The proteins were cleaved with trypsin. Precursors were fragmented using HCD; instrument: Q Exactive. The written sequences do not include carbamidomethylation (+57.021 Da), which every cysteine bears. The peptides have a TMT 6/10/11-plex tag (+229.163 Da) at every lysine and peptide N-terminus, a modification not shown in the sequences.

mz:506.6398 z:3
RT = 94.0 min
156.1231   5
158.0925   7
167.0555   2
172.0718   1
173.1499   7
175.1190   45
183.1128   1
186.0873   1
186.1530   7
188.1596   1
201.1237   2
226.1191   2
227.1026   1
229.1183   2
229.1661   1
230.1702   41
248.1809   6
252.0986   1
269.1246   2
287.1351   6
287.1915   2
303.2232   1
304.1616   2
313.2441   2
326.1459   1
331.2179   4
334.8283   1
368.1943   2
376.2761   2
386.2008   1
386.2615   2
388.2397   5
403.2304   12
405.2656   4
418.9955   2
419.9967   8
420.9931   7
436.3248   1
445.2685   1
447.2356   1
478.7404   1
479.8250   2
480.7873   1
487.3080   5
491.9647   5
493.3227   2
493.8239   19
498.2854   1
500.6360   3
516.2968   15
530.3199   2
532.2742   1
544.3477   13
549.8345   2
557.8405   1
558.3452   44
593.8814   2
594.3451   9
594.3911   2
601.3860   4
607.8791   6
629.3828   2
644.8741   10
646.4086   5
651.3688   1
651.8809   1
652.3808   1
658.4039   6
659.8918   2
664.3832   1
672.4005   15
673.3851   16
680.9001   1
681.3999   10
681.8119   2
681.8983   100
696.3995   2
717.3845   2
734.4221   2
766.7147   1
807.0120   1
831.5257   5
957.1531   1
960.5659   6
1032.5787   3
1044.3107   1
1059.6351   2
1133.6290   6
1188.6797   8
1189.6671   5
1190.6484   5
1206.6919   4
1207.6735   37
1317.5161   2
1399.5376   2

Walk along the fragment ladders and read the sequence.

Precursor (3+) at m/z 506.6398: neutral mass 1516.898 Da.

y series, reading in from the C-terminus, initial value water plus a proton (19.018):
y1 175.1190: +156.1012 = R
y2 304.1616: +129.0426 = E
y3 403.2304: +99.0688 = V
y4 532.2742: +129.0438 = E
From the last y ion to the intact peptide (MH+): 985.63 = a gap that this step does not resolve

b ladder from the N-terminus, baseline proton = 1.007:
b1 331.2179: +330.2106 = T with the terminal +229.16
b2 388.2397: +57.0218 = G
b3 516.2968: +128.0571 = Q
b4 629.3828: +113.0860 = L/I

The complement of y 532.2742 lies 357.26 from b 629.3828: K(+229.16)

The peptide comes out as TGQIKEVER, calculated mass 1516.898 Da. The ladders do not distinguish L from I.

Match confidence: 99%
Peak annotations: 158.0925 y1-NH3 | 175.1190 y1 | 230.1702 cleaved tag | 287.1351 y2-NH3 | 303.2232 a1 | 304.1616 y2 | 331.2179 b1 | 386.2008 y3-NH3 | 388.2397 b2 | 403.2304 y3 | 445.2685 y5++ | 493.8239 b5++ | 498.2854 b3-H2O | 500.6360 precursor-H2O+++ | 516.2968 b3 | 532.2742 y4 | 549.8345 b6-NH3++ | 558.3452 b6++ | 594.3451 y8++ | 601.3860 a4 | 607.8791 b7++ | 629.3828 b4 | 672.4005 b8++